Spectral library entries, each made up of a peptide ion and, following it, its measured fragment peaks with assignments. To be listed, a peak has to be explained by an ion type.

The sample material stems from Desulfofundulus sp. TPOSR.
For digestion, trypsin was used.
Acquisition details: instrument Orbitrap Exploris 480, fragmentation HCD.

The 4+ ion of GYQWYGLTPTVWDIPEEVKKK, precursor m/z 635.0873
101.072 = 2288 [Imm-Q],
129.103 = 4180 [y1-H2O],
136.076 = 5358 [Imm-Y],
147.114 = 1375 [y1],
159.093 = 3233 [Imm-W],
171.114 = 1940 [internal GL],
193.098 = 6677 [a2],
199.108 = 1470 [internal TP],
221.094 = 1605 [b2],
275.209 = 1333 [y2],
298.178 = 1418 [internal PTV],
302.114 = 2027 [internal WD],
349.154 = 2034 [b3],
429.261 = 5965 [y7 2+],
502.372 = 1324 [y4],
523.631 = 3597 [y13 3+],
583.310 = 1279 [internal PEEVK],
599.286 = 2898 [internal PTVWD],
685.884 = 1569 [y11 2+],
784.939 = 4700 [y13 2+],
785.441 = 5093 [y13 2+ isotope],
835.466 = 1988 [y14 2+],
857.511 = 10000 [y7],
1085.621 = 2303 [y9],
1271.710 = 1801 [y10],
1272.706 = 2013 [y10 isotope]
Posterior probability: 99%

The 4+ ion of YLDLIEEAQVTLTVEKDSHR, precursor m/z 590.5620
102.055 = 6338 [Imm-E],
136.077 = 6196 [Imm-Y],
201.123 = 3337 [internal VT],
229.120 = 3113 [internal LD],
249.163 = 3125 [a2],
277.156 = 3787 [b2],
392.184 = 3054 [b3],
399.212 = 3054 [y3],
505.272 = 2678 [b4],
542.789 = 2883 [y9 2+],
593.315 = 4346 [y10 2+],
593.818 = 5366 [y10 2+ isotope],
642.851 = 10000 [y11 2+],
698.368 = 5083 [y12-NH3 2+],
871.444 = 3032 [y15 2+],
971.494 = 4624 [y8]
Posterior probability: 99%

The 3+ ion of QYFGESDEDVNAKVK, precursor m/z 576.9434
101.071 = 811 [a1],
102.055 = 2456 [Imm-E],
120.081 = 10000 [Imm-F],
129.103 = 2529 [y1-H2O],
130.087 = 1060 [y1-NH3],
136.076 = 1415 [Imm-Y],
147.114 = 1721 [y1],
159.077 = 845 [internal GE-CO],
187.072 = 1586 [internal GE],
203.067 = 872 [internal SD],
205.098 = 1086 [internal FG],
245.078 = 706 [internal DE],
246.182 = 1331 [y2],
264.135 = 2299 [a2],
274.121 = 739 [b2-H2O],
334.141 = 760 [internal FGE],
374.277 = 963 [y3],
413.253 = 775 [internal VNAK],
421.185 = 831 [b3-H2O],
422.175 = 1037 [b3-NH3],
445.315 = 1345 [y4],
478.212 = 719 [b4-H2O],
479.198 = 673 [b4-NH3],
552.782 = 2419 [y10 2+],
559.358 = 4067 [y5],
571.270 = 953 [prec-NH3 3+],
607.253 = 1478 [b5-H2O],
636.805 = 677 [y12-H2O 2+],
645.814 = 2971 [y12 2+],
658.428 = 1875 [y6],
719.350 = 1189 [y13 2+],
773.454 = 2932 [y7],
809.312 = 1801 [b7-H2O],
902.498 = 1633 [y8],
1017.529 = 1293 [y9],
1053.385 = 1514 [b9-H2O],
1104.556 = 1577 [y10]
Posterior probability: 99%

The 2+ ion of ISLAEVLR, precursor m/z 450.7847
173.129 = 2764 [a2],
175.121 = 928 [y1],
183.114 = 551 [b2-H2O],
201.124 = 2224 [b2],
229.121 = 540 [internal EV],
296.198 = 1111 [b3-H2O],
342.204 = 1447 [y6-NH3 2+],
387.272 = 1060 [y3],
498.312 = 518 [y4-H2O],
516.313 = 2070 [y4],
587.355 = 6260 [y5],
700.438 = 6143 [y6],
787.470 = 10000 [y7]
Posterior probability: 90%

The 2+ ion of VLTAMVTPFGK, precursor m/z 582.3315
104.053 = 947 [Imm-M],
120.081 = 891 [Imm-F],
129.103 = 1379 [y1-H2O],
145.098 = 1301 [internal TA-CO],
147.114 = 435 [y1],
173.093 = 1048 [internal TA],
185.166 = 10000 [a2],
204.135 = 1358 [y2],
213.161 = 4976 [b2],
296.199 = 980 [b3-H2O],
302.153 = 454 [internal AMV],
304.135 = 830 [internal TAM],
314.209 = 1155 [b3],
351.206 = 698 [y3],
367.236 = 919 [b4-H2O],
403.202 = 813 [internal TAMV],
430.249 = 658 [y4-H2O],
448.257 = 8402 [y4],
467.249 = 827 [y9-H2O 2+],
523.790 = 1151 [y10-H2O 2+],
531.290 = 1146 [y5-H2O],
549.305 = 4763 [y5],
573.323 = 697 [prec-H2O 2+],
648.372 = 3539 [y6],
779.415 = 4506 [y7],
850.453 = 3999 [y8],
933.493 = 580 [y9-H2O],
951.501 = 8210 [y9],
1064.596 = 755 [y10]
Posterior probability: 99%